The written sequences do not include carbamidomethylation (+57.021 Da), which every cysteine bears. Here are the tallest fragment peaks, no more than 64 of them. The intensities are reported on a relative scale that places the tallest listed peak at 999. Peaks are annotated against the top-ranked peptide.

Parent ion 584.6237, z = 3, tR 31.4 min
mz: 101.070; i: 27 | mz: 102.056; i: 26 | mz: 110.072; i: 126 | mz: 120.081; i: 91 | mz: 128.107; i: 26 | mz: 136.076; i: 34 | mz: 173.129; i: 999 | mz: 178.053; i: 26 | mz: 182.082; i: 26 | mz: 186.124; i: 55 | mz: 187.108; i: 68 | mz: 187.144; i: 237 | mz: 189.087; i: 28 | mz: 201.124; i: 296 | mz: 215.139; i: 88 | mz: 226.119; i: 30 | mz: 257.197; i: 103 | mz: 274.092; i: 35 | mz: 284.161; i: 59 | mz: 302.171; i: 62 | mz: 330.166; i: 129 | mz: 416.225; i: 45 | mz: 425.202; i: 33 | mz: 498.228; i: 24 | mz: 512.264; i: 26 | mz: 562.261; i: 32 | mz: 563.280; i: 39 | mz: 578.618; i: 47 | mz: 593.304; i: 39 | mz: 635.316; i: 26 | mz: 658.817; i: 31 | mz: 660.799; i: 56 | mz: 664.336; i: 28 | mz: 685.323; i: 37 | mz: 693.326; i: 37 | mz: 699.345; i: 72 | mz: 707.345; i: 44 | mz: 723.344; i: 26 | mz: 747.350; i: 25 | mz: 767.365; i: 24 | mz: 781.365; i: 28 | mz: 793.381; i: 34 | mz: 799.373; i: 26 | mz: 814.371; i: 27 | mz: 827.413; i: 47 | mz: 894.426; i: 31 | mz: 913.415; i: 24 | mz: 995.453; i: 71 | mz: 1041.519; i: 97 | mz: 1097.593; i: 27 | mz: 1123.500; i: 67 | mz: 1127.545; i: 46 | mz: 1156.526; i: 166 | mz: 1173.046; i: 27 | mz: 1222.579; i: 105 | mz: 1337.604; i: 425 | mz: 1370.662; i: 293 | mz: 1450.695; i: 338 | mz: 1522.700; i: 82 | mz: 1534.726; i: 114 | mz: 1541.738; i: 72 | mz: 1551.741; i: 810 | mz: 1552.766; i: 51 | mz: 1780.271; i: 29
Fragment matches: 182.08 [y1 +Y] | 425.20 [y3 +KD] | 995.45 [y8] | 498.23 [y8^2+] | 1123.50 [y9 +Q] | 562.26 [y9^2+] | 1222.58 [y10 +V] | 1337.60 [y11 +D] | 1450.70 [y12 +L] | 1551.74 [y13 +T] | 201.12 [b2 +SL] | 302.17 [b3 +T] | 664.34 [b12^2+] | 660.80 [y11-NH3^2+] | 1534.73 [y13-NH3] | 767.37 [y13-H2O^2+] | 284.16 [b3-H2O] | 512.26 [b5-H2O] | 1552.77 [b14-H2O] | 173.13 [a2] | 578.62 [parent-H2O^3+] | 187.14 [internal LT-CO] | 215.14 [internal LT] | 330.17 [internal TLD] | 101.07 [imm(Q)] | 102.06 [imm(E)] | 136.08 [imm(Y)]
Top hit: SLTLDVQGRENNKDY, 99%
PTMs: none
Elemental formula: C73H118N22O28
Calculated monoisotopic mass: 1750.8486 Da
Share of listed intensity explained: 67%
Bonds covered: 8 of 14
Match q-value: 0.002
Species: Homo sapiens
Precursor neutral mass: 1750.849 Da

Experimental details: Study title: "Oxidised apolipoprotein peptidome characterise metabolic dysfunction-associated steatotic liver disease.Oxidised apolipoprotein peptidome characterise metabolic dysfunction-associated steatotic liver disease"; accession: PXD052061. The sample was taken from Homo sapiens. Recorded for this sample: material: serum. Note that the peptides were measured with no protease digestion. The experiment used Q Exactive as its mass spectrometer.